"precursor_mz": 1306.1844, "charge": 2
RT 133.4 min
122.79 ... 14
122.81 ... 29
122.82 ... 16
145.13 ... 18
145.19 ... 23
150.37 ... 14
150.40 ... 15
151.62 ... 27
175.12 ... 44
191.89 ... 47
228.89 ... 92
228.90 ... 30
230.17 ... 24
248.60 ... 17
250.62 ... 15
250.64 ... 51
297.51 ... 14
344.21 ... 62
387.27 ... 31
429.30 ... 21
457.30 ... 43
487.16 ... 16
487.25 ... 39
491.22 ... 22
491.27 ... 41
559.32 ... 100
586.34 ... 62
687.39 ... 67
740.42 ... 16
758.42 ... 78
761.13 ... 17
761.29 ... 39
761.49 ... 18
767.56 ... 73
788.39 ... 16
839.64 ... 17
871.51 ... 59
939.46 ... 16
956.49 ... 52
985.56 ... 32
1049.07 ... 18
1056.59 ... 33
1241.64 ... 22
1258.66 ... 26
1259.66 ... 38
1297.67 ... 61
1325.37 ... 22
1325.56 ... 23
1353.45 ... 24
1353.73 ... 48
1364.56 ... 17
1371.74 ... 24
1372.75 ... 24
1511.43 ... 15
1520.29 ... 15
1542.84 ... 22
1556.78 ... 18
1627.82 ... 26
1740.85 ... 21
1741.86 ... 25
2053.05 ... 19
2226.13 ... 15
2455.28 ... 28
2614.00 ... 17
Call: [TMT6plex]-NIETAINASDLGINPANDGDVIR
Certainty: firm
Other candidates: none
Elemental formula: C107[13C]4H184N31[15N]O40
Theoretical neutral mass: 2610.3452 Da
Matched intensity: 51%
Backbone bonds with an ion: 15 of 22
Protein match: Ribosome-recycling factor (frr, A0A508Z4T9)
Order not shown by the fragments: S9-D10, G12-N14, P15-A16, N17-D18, G19-D20, V21-I22
Peak labels: 175.12 [y1], 230.17 [cleaved tag], 344.21 [b1], 387.27 [y3], 429.30 [a2], 457.30 [b2], 559.32 [y5], 586.34 [b3], 687.39 [b4], 740.42 [b5-H2O], 758.42 [b5], 788.39 [y7], 871.51 [b6], 939.46 [y9-NH3], 956.49 [y9], 985.56 [b7], 1056.59 [b8], 1241.64 [b10-NH3], 1258.66 [b10], 1259.66 [b10 iso1], 1297.67 [p-NH3++], 1353.73 [y13], 1371.74 [b11], 1740.85 [y17], 1741.86 [y17 iso1], 2053.05 [b18]

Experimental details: The biological source of the sample is Lacticaseibacillus rhamnosus. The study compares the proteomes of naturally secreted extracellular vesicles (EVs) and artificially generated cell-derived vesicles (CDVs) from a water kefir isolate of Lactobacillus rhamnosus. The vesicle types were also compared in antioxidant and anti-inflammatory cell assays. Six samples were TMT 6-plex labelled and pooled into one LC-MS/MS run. The sample: strain: BS-Pro-8 (KCTC 15876BP); material: bacterial vesicles (extracellular vesicles and cell-derived vesicles, pooled); method: TMT 6-plex, nano-LC C18, Orbitrap Exploris 480; tmt channels: extracellular vesicles and cell-derived vesicles. Digestion protease: trypsin. The spectra were recorded with HCD fragmentation.